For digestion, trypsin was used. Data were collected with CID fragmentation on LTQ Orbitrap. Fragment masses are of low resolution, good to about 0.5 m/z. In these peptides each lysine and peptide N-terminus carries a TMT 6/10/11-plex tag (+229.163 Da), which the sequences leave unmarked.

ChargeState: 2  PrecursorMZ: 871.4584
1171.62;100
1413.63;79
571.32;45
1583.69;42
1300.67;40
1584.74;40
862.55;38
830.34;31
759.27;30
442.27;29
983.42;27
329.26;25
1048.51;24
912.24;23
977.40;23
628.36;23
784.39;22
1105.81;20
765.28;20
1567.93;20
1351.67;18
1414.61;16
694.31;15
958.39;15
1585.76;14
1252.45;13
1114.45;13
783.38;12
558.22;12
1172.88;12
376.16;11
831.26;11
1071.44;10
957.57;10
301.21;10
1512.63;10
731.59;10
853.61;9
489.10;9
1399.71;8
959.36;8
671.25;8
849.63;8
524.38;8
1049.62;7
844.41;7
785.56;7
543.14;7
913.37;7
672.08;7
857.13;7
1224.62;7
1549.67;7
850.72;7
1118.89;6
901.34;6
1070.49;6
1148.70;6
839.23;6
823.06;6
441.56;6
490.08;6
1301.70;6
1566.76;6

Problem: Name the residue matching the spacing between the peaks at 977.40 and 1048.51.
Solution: Spacing 71.11 -> alanine (A), residue mass 71.04.

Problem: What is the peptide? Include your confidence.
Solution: VLEGMAFAGFVSER
ID confidence: high, 99%

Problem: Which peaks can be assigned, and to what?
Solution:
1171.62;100 [y11]
1413.63;79 [y13]
571.32;45 [b3]
1583.69;42 [unknown]
1300.67;40 [y12]
1584.74;40 [unknown]
862.55;38 [p-H2O^2]
830.34;31 [b6]
759.27;30 [b5]
442.27;29 [b2]
983.42;27 [y9]
329.26;25 [b1]
1048.51;24 [b8]
912.24;23 [y8]
977.40;23 [b7]
628.36;23 [b4]
784.39;22 [unknown]
1105.81;20 [unknown]
765.28;20 [y7]
1567.93;20 [b13]
1351.67;18 [b11]
1414.61;16 [y13 iso1]
694.31;15 [y6]
958.39;15 [unknown]
1585.76;14 [unknown]
1252.45;13 [b10]
1114.45;13 [y10]
783.38;12 [unknown]
558.22;12 [y10^2]
1172.88;12 [unknown]
376.16;11 [unknown]
831.26;11 [b6 iso1]
1071.44;10 [unknown]
957.57;10 [unknown]
301.21;10 [a1]
1512.63;10 [unknown]
731.59;10 [unknown]
853.61;9 [unknown]
489.10;9 [unknown]
1399.71;8 [unknown]
959.36;8 [unknown]
671.25;8 [unknown]
849.63;8 [unknown]
524.38;8 [unknown]
1049.62;7 [b8 iso1]
844.41;7 [unknown]
785.56;7 [unknown]
543.14;7 [a3]
913.37;7 [y8 iso1]
672.08;7 [unknown]
857.13;7 [unknown]
1224.62;7 [a10]
1549.67;7 [b13-H2O]
850.72;7 [unknown]
1118.89;6 [unknown]
901.34;6 [unknown]
1070.49;6 [unknown]
1148.70;6 [unknown]
839.23;6 [unknown]
823.06;6 [unknown]
441.56;6 [unknown]
490.08;6 [unknown]
1301.70;6 [y12 iso1]
1566.76;6 [unknown]

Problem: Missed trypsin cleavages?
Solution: Zero missed sites.

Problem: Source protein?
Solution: Myotubularin-related protein 5 (SBF1, O95248), residues 420 to 433.

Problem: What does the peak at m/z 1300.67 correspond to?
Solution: Peak at m/z 1300.67, assigned y12: the last 12 residues (EGMAFAGFVSER), charge 1+.

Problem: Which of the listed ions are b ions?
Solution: b1, b2, b3, b4, b5, b6, b7, b8, b10, b11 and b13.